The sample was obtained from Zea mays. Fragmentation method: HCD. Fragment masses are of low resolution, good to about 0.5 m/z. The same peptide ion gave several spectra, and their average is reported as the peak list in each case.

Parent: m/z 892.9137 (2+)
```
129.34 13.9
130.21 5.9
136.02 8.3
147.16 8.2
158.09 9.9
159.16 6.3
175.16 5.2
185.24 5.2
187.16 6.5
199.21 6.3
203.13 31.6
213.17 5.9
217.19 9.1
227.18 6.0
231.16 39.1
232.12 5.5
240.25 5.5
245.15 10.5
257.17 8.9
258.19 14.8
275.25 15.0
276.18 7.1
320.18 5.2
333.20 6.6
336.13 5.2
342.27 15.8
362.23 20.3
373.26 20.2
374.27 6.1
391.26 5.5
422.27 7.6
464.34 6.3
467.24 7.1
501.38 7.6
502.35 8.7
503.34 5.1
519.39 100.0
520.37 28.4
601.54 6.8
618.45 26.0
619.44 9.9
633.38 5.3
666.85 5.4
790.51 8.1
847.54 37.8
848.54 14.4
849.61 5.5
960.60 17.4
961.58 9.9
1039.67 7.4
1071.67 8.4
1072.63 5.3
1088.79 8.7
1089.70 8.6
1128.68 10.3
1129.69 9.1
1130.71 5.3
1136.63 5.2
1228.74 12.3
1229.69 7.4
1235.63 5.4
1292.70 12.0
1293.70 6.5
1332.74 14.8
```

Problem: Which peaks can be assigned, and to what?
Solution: {"y1 +K": 147.16, "y2 +Q": 275.25, "y3 +F": 422.27, "y4 +P": 519.39, "y5 +V": 618.45, "y7 +GD": 790.51, "y8 +G": 847.54, "y9 +L": 960.60, "y10 +Q": 1088.79, "y11 +M(ox)": 1235.63, "y12 +G": 1292.70, "b2 +MV": 231.16, "b3 +M": 362.23, "y2-H2O": 257.17, "y2-NH3": 258.19, "y4-H2O": 501.38, "y4-NH3": 502.35, "y5-NH3": 601.54, "y10-NH3": 1071.67, "b2-H2O": 213.17, "a2": 203.13, "y4 isotope": 520.37, "y5 isotope": 619.44, "y8 isotope": 848.54, "y9 isotope": 961.58, "y10-NH3 isotope": 1072.63, "y12 isotope": 1293.70}

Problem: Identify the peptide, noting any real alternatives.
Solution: MVMMGM(ox)QLGGDVPFQK (confidence 0.98)

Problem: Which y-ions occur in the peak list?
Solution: y1, y2, y3, y4, y5, y7, y8, y9, y10, y11 and y12.